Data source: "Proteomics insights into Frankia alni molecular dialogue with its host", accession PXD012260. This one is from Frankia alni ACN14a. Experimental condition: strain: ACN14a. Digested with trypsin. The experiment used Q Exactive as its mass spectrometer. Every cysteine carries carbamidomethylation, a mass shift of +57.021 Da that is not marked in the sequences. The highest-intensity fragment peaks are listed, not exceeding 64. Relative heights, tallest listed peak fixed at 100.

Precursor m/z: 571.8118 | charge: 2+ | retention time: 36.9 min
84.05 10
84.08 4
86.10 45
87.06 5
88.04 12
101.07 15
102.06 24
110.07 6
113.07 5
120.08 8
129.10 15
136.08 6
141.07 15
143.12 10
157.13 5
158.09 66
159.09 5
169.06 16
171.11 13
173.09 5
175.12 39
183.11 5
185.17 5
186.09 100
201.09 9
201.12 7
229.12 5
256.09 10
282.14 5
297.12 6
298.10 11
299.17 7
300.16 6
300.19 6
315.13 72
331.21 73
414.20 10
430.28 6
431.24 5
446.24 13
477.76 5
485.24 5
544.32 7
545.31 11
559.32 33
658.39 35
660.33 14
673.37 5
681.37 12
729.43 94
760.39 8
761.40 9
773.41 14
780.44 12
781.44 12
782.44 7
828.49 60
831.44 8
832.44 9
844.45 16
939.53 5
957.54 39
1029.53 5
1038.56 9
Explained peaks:
175.12 y1 +R
331.21 y3 +GV
446.24 y4 +D
559.32 y5 +I
658.39 y6 +V
729.43 y7 +A
828.49 y8 +V
957.54 y9 +E
186.09 b2 +NA
315.13 b3 +E
414.20 b4 +V
485.24 b5 +A
939.53 y9-H2O
169.06 b2-NH3
297.12 b3-H2O
298.10 b3-NH3
87.06 a1
158.09 a2
173.09 internal-AE-CO
201.09 internal-AE
201.12 internal-EV-CO
229.12 internal-EV
282.14 internal-AEV-H2O
300.16 internal-AEV
84.05 E-H2O immonium
86.10 L/I immonium
88.04 D immonium
102.06 E immonium
Top hit: NAEVAVIDGVR (prob. 0.99)
Mods: none
Calculated monoisotopic mass: 1141.6091 Da
Backbone bonds with an ion: 8 of 10
Protein match: UDP-N-acetylmuramoylalanine--D-glutamate ligase (murD, Q0RNP3)
Residues the ladder does not order: N1-A2, G9-V10
Probably co-isolated: IGGRPAEVVASELQQR (3+, m/z 570.65): b2 171.11, y3 431.24, y4 544.32, y5 673.37, b7 681.37, y6 760.39, b8 780.44, y7 831.44